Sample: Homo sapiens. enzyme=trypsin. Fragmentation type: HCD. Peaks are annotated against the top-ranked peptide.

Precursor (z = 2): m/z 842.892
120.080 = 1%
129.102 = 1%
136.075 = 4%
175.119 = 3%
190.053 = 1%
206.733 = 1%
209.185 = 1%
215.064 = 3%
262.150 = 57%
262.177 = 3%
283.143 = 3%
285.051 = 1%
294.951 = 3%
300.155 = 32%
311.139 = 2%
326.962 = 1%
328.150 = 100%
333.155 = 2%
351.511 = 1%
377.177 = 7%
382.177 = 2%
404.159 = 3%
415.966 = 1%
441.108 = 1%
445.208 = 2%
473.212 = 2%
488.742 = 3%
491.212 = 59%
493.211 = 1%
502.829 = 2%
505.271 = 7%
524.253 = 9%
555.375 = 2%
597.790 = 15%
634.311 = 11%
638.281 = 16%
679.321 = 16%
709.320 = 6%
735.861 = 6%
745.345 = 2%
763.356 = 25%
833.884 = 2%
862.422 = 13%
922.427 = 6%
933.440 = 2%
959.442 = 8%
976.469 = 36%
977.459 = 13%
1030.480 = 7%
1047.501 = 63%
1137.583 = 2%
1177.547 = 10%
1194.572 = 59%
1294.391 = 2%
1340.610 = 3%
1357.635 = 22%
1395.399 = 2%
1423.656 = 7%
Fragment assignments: y(1) 175.12; y(2) 262.15; y(3) 377.18; y(4) 505.27; y(5) 634.31; y(6) 763.36; y(7) 862.42; y(8) 976.47; y(8)++ 488.74; y(9) 1047.50; y(9)++ 524.25; y(10) 1194.57; y(10)++ 597.79; y(11) 1357.64; y(11)++ 679.32; y(12)++ 735.86; b(2) 215.06; b(3) 328.15; b(4) 491.21; b(5) 638.28; b(6) 709.32; b(8) 922.43; y(6)-H2O 745.35; y(8)-NH3 959.44; y(9)-NH3 1030.48; y(10)-NH3 1177.55; y(11)-NH3 1340.61; a(3) 300.16; precursor-H2O++ 833.88; int. YF-CO 283.14; int. YF 311.14; int. FAN 333.16; int. YFA 382.18; imm. F 120.08; imm. Y 136.08
Interpretation: (+42.01)-GDLYFANVEEKDSR - high, 99%
Molecular formula: C73H109N19O27 | Monoisotopic mass: 1683.7740 Da | Matched intensity: 91% | Cleavages seen: 12 of 13 | Source protein: Neural cell adhesion molecule L1-like protein (CHL1, O00533) | Residues: 186-199 | Taxon: Homo sapiens | Order not shown by the fragments: G1-D2